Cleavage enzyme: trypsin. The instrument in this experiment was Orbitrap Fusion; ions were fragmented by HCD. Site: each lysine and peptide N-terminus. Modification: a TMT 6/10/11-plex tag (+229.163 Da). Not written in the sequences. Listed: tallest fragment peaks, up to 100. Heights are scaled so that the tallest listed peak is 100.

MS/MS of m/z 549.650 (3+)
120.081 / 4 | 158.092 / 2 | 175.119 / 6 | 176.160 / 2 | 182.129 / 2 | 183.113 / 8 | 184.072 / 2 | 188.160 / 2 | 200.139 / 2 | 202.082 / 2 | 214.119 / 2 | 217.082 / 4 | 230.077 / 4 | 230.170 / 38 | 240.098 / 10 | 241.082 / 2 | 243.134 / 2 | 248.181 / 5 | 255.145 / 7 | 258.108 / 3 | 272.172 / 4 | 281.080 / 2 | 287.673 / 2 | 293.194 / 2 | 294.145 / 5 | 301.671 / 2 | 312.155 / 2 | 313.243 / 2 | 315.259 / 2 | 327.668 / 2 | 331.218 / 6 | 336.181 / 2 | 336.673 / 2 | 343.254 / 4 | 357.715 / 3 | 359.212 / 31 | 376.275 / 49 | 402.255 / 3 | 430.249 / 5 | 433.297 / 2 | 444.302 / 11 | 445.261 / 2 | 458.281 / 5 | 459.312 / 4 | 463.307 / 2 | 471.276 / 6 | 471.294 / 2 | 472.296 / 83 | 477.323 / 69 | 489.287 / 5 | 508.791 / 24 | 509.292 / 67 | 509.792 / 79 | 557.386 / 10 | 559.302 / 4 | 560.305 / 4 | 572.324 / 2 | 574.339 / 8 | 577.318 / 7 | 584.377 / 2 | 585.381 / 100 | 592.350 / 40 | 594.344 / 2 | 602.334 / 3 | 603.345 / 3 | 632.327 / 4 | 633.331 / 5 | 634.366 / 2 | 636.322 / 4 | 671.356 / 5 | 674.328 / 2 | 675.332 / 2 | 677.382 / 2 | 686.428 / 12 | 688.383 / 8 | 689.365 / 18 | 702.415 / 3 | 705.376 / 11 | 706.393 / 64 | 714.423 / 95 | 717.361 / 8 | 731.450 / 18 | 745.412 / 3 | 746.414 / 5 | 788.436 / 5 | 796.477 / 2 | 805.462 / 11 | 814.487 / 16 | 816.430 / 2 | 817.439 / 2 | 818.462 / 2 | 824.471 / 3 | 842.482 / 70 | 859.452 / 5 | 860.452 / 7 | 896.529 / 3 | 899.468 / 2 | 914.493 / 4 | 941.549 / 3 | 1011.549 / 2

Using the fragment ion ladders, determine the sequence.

The precursor at m/z 549.650, charge 3+, has a neutral mass of 1645.928 Da.

The y series goes from the C-terminus, and its starting value is water plus a proton (19.018):
y1 376.275: +357.257 = K(+229.16)
y2 477.323: +101.048 = T
y3 592.350: +115.027 = D
y4 706.393: +114.043 = N
y5 805.462: +99.069 = V
Remaining mass between the last y ion and MH+: 841.47 = a gap (residues unknown)

Series: b; read from: N-terminus; start: a proton (1.007):
b1 359.212: +358.205 = E with the terminal +229.16
b2 472.296: +113.084 = L/I
b3 585.381: +113.085 = L/I
b4 714.423: +129.042 = E
b5 842.482: +128.059 = Q
b6 941.549: +99.067 = V

ELLEQVNDTK, calculated mass 1645.929 Da, is the peptide that was matched. Telling L from I takes more than these masses.

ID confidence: very strong
Peak annotations: 202.082 = internal-ND-CO, 214.119 = internal-VN, 217.082 = internal-DT, 230.077 = internal-ND, 230.170 = tag ion, 240.098 = internal-EQ-H2O, 243.134 = internal-LE, 258.108 = internal-EQ, 287.673 = y_3-H2O++, 331.218 = a_1, 359.212 = b_1, 376.275 = y_1, 430.249 = y_9+++, 444.302 = a_2, 459.312 = y_2-H2O, 472.296 = b_2, 477.323 = y_2, 557.386 = a_3, 574.339 = y_3-H2O, 585.381 = b_3, 592.350 = y_3, 686.428 = a_4, 688.383 = y_4-H2O, 689.365 = y_4-NH3, 706.393 = y_4, 714.423 = b_4, 788.436 = y_5-NH3, 805.462 = y_5, 814.487 = a_5, 824.471 = b_5-H2O, 842.482 = b_5, 941.549 = b_6